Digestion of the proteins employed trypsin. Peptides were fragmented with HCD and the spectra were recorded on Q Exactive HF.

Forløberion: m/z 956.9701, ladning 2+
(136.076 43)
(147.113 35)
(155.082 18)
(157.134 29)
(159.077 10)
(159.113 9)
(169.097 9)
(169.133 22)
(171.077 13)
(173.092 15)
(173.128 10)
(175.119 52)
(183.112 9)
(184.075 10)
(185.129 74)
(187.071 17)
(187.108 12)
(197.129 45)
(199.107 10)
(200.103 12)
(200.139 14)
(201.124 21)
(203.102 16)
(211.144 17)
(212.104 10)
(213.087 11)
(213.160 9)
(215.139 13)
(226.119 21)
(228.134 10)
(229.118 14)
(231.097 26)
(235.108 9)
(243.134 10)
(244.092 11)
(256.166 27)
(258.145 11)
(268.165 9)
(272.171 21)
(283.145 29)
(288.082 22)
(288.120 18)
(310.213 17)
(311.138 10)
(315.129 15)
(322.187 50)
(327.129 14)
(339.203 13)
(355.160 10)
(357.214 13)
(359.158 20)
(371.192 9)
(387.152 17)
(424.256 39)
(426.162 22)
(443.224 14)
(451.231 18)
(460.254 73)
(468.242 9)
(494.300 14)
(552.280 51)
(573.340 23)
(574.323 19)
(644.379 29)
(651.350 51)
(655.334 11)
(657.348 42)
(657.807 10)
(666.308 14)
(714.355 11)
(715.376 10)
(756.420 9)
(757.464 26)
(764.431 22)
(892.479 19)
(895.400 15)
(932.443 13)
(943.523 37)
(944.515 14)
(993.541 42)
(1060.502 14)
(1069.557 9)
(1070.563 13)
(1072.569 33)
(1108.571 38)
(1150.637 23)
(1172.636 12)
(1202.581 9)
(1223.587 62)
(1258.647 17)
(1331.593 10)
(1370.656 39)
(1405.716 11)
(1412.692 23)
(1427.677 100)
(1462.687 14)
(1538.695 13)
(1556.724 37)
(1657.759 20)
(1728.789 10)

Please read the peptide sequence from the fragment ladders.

The precursor has m/z 956.9701 and charge 2+, which gives a neutral mass of 1911.926 Da.

Stepping through the y ions from the C-terminus, beginning from water plus a proton (19.018):
y1 175.119: +156.101 = R
y2 322.187: +147.068 = F
y3 451.231: +129.044 = E
y4 552.280: +101.049 = T
y5 651.350: +99.070 = V
y6 764.431: +113.081 = L/I
y7 892.479: +128.048 = Q
y8 993.541: +101.062 = T
y9 1108.571: +115.030 = D
y10 1223.587: +115.016 = D
y11 1370.656: +147.069 = F
y12 1427.677: +57.021 = G
y13 1556.724: +129.047 = E
y14 1657.759: +101.035 = T
y15 1728.789: +71.030 = A
Remainder from the last y ion to MH+: 184.14 = a gap, left open

b series from the N-terminal end, starting value H+ (1.007):
b2 185.129: +184.122 = a mass that would fit A + L/I
b3 256.166: +71.037 = A
b4 357.214: +101.048 = T
b? 1462.687: +1105.473 = a gap, left open
From: last b ion; to: whole peptide (MH+ - H2O); difference: 432.24 = a gap, left open

What the steps support is <184.122>ATEGFDDTQLVTEFR; they leave the rest open. Leu and Ile weigh the same, so both are written L.

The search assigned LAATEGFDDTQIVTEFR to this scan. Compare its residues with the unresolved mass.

184.122 = LA (calculated 184.121)
Whole peptide: calculated 1911.921 Da, measured 1911.926.

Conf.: near certain
Fragment assignments:
ion	m/z
a2	157.13
y1	175.12
b2	185.13
b3	256.17
internal TEG	288.12
y2	322.19
b4-H2O	339.20
b4	357.21
internal ATEG	359.16
y3	451.23
b5-H2O	468.24
y4	552.28
y5	651.35
y12(2+)	714.36
y6	764.43
y7	892.48
y8	993.54
y9	1108.57
y10	1223.59
y11	1370.66
y12	1427.68
b14	1462.69
y13-H2O	1538.70
y13	1556.72
y14	1657.76
y15	1728.79